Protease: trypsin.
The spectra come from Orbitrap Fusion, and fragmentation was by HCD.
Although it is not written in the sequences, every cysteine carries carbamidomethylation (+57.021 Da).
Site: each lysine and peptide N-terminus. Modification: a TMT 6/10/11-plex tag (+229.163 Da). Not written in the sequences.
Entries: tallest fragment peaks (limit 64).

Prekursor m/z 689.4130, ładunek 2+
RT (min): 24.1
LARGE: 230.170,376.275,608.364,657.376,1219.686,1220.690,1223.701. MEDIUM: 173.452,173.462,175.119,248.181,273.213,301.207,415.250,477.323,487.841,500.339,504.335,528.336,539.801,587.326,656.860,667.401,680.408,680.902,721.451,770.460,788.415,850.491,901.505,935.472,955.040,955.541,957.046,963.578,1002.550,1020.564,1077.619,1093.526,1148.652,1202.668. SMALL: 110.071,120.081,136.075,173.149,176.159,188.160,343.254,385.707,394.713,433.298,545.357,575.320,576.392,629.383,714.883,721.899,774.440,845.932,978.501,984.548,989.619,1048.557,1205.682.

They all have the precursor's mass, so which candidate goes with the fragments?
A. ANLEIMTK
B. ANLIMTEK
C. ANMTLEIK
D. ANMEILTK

Answer: A
Matched b and y ions per candidate: 14 for A, 8 for B, 6 for C and 9 for D.

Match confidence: 99%
Labelled peaks: y1 = 376.275; y2 = 477.323; y3 = 608.364; y4 = 721.451; y5 = 850.491; y6 = 963.578; y7 = 1077.619; b1 = 301.207; b2 = 415.250; b3 = 528.336; b4 = 657.376; b5 = 770.460; b6 = 901.505; b7 = 1002.550; b7-H2O = 984.548; a1 = 273.213; a3 = 500.339; a4 = 629.383; precursor-H2O++ = 680.408; precursor-NH3++ = 680.902; cleaved tag = 230.170